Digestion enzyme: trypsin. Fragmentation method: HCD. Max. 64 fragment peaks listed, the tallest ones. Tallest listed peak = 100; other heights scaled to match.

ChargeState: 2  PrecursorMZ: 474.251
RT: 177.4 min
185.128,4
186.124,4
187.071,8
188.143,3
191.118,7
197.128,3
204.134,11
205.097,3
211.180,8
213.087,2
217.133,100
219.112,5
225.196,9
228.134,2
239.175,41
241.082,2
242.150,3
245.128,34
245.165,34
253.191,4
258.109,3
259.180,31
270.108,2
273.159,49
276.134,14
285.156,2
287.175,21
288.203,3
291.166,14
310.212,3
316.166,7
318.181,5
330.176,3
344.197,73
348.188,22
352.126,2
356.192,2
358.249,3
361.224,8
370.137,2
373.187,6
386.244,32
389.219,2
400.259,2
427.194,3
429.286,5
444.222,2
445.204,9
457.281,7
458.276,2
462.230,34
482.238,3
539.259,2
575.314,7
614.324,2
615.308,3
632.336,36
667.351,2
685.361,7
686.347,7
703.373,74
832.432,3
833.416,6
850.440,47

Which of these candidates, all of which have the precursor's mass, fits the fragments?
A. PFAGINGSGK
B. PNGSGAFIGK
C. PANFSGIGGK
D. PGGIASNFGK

It's A: PFAGINGSGK.

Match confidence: 0.99
Ion assignments:
* 217.13 = a2
* 703.37 = y8
* 850.44 = y9
* 632.34 = y7
* 462.23 = y5
* 245.13 = b2
* 348.19 = y4
* 276.13 = internal FAG
* 291.17 = y3
* 204.13 = y2
* 445.20 = y5-NH3
* 575.31 = y6
* 316.17 = b3
* 686.35 = y8-NH3
* 191.12 = internal FA-CO
* 685.36 = y8-H2O
* 373.19 = b4
* 833.42 = y9-NH3
* 219.11 = internal FA
* 186.12 = y2-H2O
* 242.15 = internal AGI
* 330.18 = y4-H2O
* 832.43 = y9-H2O
* 615.31 = y7-NH3
* 285.16 = internal GIN
* 614.32 = y7-H2O
* 444.22 = y5-H2O
* 356.19 = internal AGIN
* 389.22 = internal FAGI
* 228.13 = internal IN